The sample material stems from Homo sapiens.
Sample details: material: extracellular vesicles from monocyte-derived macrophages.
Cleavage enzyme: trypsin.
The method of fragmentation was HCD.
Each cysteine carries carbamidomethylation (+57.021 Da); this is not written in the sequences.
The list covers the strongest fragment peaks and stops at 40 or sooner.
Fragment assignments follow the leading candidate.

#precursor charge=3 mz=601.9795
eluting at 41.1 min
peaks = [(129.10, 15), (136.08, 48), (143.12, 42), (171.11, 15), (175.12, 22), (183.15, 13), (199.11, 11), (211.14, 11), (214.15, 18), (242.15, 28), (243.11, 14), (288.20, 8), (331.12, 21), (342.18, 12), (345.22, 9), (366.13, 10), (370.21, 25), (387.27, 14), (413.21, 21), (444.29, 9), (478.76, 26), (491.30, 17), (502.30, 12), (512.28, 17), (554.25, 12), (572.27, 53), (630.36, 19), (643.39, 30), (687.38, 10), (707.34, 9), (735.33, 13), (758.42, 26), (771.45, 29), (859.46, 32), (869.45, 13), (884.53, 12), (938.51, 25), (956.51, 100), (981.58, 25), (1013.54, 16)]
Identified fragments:
136.08  immonium Y
171.11  int PT-CO
175.12  y1
183.15  int IP-CO
199.11  int PT
211.14  int IP
288.20  y2
387.27  y3
478.76  y8++
502.30  y4
554.25  b5-H2O
572.27  b5
630.36  y5
735.33  b6
758.42  y6
859.46  y7
938.51  y8-H2O
956.51  y8
Candidates, best first:
- (+42.01)-ISQSNYIPTQQDVLR	99%
Modifications: acetylation on the N-terminus
Elemental formula: C78H126N22O27
Precursor error: +0.2 ppm
Intensity explained: 53%
Backbone bonds with an ion: 10 of 14
Source protein: Guanine nucleotide-binding protein G(i) subunit alpha-3 (GNAI3, P08754)
Observed mass: 1802.917 Da